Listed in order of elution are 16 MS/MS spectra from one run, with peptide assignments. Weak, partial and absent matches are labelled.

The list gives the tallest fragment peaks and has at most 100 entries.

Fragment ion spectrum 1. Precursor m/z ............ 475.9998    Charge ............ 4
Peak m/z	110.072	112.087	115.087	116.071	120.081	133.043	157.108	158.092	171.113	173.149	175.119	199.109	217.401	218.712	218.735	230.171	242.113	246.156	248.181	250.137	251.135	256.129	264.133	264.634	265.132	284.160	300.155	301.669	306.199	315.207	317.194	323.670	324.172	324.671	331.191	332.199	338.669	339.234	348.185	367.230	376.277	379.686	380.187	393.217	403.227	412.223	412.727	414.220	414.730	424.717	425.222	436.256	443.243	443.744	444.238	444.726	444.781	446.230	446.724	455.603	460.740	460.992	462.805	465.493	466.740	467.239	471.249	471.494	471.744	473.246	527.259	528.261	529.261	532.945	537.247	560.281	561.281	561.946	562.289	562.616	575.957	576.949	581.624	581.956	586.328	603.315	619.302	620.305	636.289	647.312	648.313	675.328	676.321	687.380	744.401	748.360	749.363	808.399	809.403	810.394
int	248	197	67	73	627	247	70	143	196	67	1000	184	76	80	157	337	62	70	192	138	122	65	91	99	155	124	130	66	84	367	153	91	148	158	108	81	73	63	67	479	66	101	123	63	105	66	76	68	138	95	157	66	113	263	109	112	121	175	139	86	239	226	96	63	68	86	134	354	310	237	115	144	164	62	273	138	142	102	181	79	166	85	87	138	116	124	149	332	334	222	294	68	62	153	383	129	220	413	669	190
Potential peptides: no reliable match

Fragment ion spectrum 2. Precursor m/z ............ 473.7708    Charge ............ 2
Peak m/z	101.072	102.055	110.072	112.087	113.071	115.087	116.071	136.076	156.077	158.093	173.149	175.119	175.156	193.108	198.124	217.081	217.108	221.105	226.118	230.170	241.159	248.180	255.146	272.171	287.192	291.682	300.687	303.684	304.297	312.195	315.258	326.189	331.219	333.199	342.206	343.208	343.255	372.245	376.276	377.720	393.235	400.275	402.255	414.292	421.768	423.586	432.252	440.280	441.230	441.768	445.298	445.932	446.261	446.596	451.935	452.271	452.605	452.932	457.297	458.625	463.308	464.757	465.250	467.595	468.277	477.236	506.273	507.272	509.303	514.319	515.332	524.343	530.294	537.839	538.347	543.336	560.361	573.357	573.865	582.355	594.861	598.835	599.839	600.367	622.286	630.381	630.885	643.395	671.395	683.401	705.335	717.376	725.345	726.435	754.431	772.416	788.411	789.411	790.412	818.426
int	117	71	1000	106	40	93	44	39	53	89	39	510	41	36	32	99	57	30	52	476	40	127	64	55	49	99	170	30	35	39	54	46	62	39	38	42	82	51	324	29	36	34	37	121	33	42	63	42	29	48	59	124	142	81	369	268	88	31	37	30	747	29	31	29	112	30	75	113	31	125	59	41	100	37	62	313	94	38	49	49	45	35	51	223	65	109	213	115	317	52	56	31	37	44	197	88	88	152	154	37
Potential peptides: no confident match

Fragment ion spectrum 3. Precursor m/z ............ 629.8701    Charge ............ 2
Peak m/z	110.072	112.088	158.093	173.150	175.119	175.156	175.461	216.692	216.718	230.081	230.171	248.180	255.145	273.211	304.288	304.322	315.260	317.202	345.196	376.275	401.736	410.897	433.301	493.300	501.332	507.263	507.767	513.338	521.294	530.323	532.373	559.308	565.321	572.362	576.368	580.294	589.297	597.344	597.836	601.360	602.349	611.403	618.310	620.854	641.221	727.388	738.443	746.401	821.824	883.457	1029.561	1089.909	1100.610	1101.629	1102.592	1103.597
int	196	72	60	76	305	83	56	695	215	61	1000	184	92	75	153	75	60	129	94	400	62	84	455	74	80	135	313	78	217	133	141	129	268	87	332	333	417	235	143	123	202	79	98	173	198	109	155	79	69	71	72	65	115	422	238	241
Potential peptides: unassigned

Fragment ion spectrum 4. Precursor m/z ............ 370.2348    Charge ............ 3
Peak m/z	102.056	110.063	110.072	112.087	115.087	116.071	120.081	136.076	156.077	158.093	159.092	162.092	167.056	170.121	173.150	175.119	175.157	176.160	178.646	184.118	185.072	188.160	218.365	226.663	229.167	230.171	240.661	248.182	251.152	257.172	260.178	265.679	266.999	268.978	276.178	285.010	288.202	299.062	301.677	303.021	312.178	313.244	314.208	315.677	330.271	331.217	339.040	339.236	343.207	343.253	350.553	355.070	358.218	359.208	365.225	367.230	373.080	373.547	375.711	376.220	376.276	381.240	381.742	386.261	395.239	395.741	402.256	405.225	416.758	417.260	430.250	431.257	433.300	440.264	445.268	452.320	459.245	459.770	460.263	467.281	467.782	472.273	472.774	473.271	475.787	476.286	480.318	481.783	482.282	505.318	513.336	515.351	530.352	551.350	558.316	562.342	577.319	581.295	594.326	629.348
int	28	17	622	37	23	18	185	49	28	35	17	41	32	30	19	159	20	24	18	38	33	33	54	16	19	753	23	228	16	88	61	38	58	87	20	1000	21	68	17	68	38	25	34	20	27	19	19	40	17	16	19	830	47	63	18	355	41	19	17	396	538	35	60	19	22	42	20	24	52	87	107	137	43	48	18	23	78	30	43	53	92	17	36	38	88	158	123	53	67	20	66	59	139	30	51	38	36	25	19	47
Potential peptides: unidentified

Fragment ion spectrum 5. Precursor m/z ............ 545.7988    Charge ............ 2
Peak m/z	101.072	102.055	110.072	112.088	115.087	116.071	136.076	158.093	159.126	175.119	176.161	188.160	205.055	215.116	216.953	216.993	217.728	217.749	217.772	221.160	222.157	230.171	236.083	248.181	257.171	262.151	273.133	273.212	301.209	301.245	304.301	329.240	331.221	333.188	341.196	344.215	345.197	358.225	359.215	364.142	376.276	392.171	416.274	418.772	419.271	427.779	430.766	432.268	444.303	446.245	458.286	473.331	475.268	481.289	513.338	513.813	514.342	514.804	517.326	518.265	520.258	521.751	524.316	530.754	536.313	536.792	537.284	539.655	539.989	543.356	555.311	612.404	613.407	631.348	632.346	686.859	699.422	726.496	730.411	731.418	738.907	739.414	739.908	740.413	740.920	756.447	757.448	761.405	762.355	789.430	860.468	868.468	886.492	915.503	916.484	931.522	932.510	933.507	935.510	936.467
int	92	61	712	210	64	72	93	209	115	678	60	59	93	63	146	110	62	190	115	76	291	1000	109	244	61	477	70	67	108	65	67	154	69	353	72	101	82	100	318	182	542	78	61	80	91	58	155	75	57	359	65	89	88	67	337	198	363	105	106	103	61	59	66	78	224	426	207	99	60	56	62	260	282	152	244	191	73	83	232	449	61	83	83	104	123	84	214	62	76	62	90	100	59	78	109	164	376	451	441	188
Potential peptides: no reliable match

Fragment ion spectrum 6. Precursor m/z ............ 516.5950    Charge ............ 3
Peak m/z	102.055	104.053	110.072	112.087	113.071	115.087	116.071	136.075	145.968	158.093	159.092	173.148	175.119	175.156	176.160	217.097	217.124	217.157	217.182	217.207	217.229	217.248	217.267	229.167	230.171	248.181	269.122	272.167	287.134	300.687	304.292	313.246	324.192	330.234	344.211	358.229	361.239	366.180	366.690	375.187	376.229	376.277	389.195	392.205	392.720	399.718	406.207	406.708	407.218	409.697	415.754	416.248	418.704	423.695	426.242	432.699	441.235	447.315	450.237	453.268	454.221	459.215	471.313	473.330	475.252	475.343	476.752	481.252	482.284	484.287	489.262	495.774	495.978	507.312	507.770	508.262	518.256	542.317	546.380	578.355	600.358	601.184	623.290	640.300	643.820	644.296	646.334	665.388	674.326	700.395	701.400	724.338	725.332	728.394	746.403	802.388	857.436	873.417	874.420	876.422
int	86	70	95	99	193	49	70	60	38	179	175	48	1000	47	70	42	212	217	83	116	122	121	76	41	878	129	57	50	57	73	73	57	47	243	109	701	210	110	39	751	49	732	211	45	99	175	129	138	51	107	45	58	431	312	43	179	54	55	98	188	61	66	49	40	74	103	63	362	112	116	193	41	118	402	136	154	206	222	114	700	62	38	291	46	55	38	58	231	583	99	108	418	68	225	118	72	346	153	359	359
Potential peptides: unassigned

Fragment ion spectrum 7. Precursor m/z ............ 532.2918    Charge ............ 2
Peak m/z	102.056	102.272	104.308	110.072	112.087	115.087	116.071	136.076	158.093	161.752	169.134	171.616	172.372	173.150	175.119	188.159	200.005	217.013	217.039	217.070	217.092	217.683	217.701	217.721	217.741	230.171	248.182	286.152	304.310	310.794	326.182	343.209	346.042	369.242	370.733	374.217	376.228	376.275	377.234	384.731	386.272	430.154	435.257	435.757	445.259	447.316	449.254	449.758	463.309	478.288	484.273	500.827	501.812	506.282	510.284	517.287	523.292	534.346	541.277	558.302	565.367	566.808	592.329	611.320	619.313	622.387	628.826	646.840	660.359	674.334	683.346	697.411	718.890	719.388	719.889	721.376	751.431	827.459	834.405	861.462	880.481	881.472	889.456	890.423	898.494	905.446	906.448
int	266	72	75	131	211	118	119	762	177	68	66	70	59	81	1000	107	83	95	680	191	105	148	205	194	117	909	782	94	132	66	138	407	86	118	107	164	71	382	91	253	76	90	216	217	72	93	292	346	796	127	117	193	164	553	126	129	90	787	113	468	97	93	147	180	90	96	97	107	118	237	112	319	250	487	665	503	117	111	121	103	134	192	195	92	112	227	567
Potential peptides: not identified

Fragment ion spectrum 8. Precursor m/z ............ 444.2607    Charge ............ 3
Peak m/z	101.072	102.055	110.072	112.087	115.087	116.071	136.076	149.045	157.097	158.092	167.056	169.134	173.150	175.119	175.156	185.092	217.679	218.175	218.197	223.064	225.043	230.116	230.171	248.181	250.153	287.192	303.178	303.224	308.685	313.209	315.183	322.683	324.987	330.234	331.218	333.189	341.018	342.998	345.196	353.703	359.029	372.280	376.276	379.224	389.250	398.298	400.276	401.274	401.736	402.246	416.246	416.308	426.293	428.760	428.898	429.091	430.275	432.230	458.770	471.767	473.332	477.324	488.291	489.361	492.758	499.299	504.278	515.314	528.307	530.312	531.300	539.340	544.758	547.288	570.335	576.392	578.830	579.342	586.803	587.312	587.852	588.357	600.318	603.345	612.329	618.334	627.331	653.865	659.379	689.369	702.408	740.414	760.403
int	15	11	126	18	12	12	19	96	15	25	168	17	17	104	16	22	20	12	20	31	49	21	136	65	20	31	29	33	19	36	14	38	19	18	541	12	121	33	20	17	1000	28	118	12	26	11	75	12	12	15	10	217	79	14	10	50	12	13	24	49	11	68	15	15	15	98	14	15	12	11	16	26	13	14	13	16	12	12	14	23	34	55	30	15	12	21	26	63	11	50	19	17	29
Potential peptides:
- [+229.1629]-GRGEVVDLTR (confidence 90%)
PTMs: a TMT 6/10/11-plex tag on the N-terminus | Residues whose order the peaks leave open: R2-E4
Fragment annotation: y1+ = 175.119; y3+ = 389.250; y4+ = 504.278; y5+ = 603.345; y6+ = 702.408; b1+ = 287.192; b4++ = 315.183; b7++ = 471.767; b8++ = 528.307; b9++ = 578.830; y1-NH3+ = 158.092; b4-NH3+ = 612.329; E immonium = 102.055; R-NH3 immonium = 112.087; intact tag = 230.171

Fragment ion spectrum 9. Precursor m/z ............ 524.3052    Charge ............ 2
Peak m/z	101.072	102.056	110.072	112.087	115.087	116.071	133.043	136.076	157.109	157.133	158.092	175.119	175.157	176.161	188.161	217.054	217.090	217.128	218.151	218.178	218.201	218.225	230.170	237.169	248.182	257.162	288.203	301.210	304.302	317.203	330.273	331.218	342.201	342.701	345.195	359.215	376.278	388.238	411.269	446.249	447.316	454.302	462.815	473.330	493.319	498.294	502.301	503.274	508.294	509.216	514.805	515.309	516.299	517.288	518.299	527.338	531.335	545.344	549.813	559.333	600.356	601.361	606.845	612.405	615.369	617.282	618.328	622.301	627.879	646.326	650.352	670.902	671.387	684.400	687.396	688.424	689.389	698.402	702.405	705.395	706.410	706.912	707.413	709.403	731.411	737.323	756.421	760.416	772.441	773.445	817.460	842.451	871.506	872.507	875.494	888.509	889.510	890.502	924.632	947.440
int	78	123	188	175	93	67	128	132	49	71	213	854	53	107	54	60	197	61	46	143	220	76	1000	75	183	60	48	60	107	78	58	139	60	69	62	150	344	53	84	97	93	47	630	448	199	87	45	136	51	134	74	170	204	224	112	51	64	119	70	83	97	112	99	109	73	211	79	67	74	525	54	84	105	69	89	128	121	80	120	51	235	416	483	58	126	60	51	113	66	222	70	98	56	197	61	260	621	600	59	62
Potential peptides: no confident match

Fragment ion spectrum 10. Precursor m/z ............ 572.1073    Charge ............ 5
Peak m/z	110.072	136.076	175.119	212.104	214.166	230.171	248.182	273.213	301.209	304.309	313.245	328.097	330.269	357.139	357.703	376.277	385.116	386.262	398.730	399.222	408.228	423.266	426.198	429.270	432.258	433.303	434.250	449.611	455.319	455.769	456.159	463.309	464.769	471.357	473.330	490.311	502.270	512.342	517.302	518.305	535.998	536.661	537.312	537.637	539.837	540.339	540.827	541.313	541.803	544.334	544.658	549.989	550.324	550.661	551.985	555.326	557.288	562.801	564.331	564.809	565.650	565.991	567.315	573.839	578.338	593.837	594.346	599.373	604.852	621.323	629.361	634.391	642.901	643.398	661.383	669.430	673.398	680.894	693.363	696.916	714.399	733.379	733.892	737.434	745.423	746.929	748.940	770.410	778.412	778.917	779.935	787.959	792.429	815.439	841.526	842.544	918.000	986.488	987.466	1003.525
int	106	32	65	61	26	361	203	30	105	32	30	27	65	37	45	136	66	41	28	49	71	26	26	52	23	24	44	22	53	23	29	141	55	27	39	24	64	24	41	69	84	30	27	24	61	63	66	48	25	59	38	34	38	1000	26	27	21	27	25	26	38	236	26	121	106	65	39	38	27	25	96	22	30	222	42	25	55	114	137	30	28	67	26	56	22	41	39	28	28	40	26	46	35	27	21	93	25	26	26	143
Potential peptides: no reliable match

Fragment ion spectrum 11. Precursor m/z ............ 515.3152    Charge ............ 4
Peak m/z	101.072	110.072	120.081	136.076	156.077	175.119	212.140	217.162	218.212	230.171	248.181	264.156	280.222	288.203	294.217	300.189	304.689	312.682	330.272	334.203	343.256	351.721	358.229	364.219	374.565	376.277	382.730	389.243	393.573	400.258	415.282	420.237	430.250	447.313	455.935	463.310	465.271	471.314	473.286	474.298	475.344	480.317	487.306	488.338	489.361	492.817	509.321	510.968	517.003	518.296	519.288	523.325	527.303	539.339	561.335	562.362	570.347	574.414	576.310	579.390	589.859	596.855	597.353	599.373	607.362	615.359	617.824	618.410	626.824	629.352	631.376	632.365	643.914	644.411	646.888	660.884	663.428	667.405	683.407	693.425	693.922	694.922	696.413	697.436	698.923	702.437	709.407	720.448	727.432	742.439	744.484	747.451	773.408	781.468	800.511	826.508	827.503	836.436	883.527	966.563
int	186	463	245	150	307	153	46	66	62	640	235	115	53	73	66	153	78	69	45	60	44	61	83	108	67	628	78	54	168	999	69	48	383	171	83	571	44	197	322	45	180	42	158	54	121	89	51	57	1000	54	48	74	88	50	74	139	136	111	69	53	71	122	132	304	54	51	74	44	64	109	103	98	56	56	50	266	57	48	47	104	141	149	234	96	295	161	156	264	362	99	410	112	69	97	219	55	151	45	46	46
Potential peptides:
- [+229.1629]-K[+229.1629]PGVSGHGVYELK[+229.1629] (confidence 75%)
Fragment annotation: y1+ = 376.277; y2+ = 489.361; y3+ = 618.410; y4+ = 781.468; b1++ = 294.217; b6++ = 492.817; b7+++ = 374.565; b8++ = 589.859; b8+++ = 393.573; y4-NH3++ = 382.730; H immonium = 110.072; Y immonium = 136.076; intact tag = 230.171
Further peaks fit a co-eluting peptide: [+229.1629]-QLQQVGTVSK[+229.1629]/3 at m/z 515.99, with y2+ = 463.310; b2+ = 471.314; b3+ = 599.373; y4+ = 663.428; y5+ = 720.448; b4+ = 727.432; b6+ = 883.527

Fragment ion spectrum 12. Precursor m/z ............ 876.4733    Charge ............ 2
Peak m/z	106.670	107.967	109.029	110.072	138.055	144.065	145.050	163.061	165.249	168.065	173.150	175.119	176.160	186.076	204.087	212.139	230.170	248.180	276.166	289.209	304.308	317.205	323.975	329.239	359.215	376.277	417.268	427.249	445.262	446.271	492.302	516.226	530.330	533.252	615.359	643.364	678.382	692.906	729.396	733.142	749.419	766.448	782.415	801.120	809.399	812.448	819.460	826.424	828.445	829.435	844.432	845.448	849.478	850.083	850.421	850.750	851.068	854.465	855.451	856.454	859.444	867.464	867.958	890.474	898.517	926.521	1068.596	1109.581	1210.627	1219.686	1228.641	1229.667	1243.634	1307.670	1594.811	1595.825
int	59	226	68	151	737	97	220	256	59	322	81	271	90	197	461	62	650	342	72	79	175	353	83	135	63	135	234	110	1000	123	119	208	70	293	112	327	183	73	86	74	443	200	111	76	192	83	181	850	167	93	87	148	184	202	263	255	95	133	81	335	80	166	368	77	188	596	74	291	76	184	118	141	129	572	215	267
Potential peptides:
- [+229.1629]-SQPTPSVPPVPC[+57.0215]TR (confidence 95%)
PTMs: a TMT 6/10/11-plex tag on the N-terminus and carbamidomethylation on C12 | Residues whose order the peaks leave open: P5-V7, P8-V10, P11-C12
Fragment annotation: y1+ = 175.119; y2+ = 276.166; y4+ = 533.252; y7+ = 826.424; y10+ = 1109.581; y11+ = 1210.627; y12+ = 1307.670; b1+ = 317.205; b2+ = 445.262; b4+ = 643.364; b7+ = 926.521; b10+ = 1219.686; y4-NH3+ = 516.226; y7-NH3+ = 809.399; b2-H2O+ = 427.249; a1+ = 289.209; a2+ = 417.268; a7+ = 898.517; precursor-H2O++ = 867.464; precursor-NH3++ = 867.958; intact tag = 230.170

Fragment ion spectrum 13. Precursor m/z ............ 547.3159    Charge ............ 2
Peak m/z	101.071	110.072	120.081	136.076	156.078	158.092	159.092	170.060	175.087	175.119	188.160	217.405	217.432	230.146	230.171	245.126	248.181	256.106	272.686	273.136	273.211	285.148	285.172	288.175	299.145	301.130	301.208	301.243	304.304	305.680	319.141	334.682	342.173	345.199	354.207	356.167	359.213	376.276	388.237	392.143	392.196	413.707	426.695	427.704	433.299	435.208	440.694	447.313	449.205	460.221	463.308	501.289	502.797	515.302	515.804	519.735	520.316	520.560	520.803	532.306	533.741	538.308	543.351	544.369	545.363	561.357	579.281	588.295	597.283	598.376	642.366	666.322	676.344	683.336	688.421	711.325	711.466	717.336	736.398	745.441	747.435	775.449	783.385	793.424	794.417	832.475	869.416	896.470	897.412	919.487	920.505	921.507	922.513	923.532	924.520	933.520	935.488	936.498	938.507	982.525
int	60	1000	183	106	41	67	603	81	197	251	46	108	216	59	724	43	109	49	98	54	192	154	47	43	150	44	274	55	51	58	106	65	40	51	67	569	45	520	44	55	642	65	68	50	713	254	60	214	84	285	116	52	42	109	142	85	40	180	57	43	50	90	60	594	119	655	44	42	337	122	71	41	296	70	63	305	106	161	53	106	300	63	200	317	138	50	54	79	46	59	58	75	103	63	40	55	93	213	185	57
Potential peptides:
- [+229.1629]-APSLFSSR (confidence 65%)
Fragment annotation: y1+ = 175.119; y7+ = 793.424; b1+ = 301.208; b4+ = 598.376; b5+ = 745.441; b6+ = 832.475; y1-NH3+ = 158.092; y2-NH3+ = 245.126; a1+ = 273.211; precursor-H2O++ = 538.308; F immonium = 120.081; intact tag = 230.171

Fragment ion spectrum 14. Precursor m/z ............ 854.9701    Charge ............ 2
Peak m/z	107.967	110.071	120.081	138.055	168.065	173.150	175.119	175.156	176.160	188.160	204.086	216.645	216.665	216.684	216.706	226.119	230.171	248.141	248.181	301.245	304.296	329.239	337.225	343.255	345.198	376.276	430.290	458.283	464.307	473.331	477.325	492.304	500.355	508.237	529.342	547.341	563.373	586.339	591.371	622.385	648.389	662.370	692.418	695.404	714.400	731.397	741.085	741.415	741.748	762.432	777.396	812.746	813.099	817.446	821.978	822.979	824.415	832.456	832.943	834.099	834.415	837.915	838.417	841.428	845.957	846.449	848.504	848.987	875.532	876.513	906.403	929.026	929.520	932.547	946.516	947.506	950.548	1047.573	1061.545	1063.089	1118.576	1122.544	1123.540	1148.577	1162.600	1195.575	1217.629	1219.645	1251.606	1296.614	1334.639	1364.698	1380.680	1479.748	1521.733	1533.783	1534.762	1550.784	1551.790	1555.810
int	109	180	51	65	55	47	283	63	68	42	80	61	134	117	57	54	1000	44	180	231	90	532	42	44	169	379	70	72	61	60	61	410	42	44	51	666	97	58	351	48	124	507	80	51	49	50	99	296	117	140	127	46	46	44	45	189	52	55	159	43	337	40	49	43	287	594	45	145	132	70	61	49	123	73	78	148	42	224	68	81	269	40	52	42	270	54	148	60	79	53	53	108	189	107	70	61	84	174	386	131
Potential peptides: none found

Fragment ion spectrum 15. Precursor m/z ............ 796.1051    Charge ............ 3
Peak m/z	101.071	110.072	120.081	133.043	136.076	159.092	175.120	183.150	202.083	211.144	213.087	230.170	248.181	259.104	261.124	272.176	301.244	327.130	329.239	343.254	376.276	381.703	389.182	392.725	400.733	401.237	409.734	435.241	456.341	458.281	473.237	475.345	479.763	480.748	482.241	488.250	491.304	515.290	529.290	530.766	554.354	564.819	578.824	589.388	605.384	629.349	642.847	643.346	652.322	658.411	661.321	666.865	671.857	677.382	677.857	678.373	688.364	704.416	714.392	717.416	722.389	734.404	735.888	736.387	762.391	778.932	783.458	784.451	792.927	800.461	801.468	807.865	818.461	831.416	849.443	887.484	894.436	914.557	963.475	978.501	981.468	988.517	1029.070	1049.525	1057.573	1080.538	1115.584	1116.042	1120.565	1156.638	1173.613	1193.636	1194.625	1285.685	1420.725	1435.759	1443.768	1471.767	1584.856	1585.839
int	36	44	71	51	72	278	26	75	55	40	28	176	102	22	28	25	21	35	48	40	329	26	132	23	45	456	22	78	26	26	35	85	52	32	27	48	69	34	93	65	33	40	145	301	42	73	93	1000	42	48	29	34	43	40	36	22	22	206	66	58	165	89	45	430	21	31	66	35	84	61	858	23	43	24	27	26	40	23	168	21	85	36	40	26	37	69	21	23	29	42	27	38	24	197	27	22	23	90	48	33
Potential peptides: unassigned

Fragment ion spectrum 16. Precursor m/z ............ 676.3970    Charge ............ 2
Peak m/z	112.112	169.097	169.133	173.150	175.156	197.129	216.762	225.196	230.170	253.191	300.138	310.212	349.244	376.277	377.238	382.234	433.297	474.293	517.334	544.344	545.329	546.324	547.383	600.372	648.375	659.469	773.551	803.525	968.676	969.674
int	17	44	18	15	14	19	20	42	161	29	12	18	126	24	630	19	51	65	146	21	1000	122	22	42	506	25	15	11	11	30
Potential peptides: unidentified

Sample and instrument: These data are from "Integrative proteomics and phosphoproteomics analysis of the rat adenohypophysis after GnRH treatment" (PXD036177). Organism of origin: Rattus norvegicus. Sample details: material: adenohypophysis; multiplexed conditions: negative control and GnRH (gonadorelin) treated. Digestion protease: trypsin. Instrument: Q Exactive HF, HCD.